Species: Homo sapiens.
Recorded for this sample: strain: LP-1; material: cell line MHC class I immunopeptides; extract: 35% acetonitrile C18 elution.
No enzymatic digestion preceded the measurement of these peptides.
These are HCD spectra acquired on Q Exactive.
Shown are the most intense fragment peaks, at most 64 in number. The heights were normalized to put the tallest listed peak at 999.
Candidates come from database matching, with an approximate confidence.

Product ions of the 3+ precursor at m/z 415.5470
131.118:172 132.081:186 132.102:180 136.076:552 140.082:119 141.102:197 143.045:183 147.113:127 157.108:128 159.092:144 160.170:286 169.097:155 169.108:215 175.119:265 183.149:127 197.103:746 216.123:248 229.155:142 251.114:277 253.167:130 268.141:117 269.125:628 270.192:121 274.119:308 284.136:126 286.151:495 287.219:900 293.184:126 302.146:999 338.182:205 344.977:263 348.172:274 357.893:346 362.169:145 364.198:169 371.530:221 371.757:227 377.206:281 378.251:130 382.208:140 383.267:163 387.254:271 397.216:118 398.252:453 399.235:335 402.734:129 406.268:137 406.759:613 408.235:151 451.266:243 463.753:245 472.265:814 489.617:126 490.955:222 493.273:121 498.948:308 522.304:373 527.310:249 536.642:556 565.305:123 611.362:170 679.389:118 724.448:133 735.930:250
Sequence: DWQRHAIYR (99%)
Mods: none
Molecular formula: C56H81N19O14
Precursor error: -1.5 ppm
Explained intensity: 23%
Bond coverage: 7 of 8
Protein match: E3 ubiquitin-protein ligase Itchy homolog (ITCH, Q96J02)
Protein positions: 792-800
Order not shown by the fragments: R4-H5
Peak assignments: immonium Y 136.076, y1-H2O 157.108, immonium W 159.092, y1 175.119, a2 274.119, y2 338.182, b5(2+) 362.169, y8(3+) 377.206, y6(2+) 408.235, y3 451.266, y7-NH3(2+) 463.753, y7(2+) 472.265, y4 522.304, y8(2+) 565.305